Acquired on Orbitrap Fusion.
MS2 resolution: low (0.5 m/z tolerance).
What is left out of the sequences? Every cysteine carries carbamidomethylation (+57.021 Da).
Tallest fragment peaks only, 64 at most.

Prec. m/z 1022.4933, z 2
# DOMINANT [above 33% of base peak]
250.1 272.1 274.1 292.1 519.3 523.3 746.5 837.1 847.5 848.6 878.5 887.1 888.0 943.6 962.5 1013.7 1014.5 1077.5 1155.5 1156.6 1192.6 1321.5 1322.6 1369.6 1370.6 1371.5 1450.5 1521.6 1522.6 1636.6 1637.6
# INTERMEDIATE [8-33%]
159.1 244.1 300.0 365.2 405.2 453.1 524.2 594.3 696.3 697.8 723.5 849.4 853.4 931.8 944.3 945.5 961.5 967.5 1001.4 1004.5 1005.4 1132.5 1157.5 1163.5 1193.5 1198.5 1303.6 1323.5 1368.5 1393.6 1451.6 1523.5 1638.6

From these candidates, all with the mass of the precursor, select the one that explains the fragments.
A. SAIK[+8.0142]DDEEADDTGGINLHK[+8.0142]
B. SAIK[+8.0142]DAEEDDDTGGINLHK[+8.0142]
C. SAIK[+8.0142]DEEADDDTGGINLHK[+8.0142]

Answer: B
Per candidate, the matched b and y ions number 16 for A, 21 for B and 18 for C.

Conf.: 0.99
Ions assigned: 159.1 b2, 244.1 a3, 272.1 b3, 274.1 y2-H2O, 292.1 y2, 405.2 y3, 519.3 y4, 523.3 b5, 594.3 b6, 723.5 b7, 746.5 y7, 847.5 y8, 887.1 y16^2+, 943.6 y17^2+, 962.5 y9, 967.5 b9, 1013.7 precursor-H2O^2+, 1077.5 y10, 1192.6 y11, 1193.5 y11 M+1, 1303.6 y12-H2O, 1321.5 y12, 1322.6 y12 M+1, 1450.5 y13, 1451.6 y13 M+1, 1521.6 y14, 1636.6 y15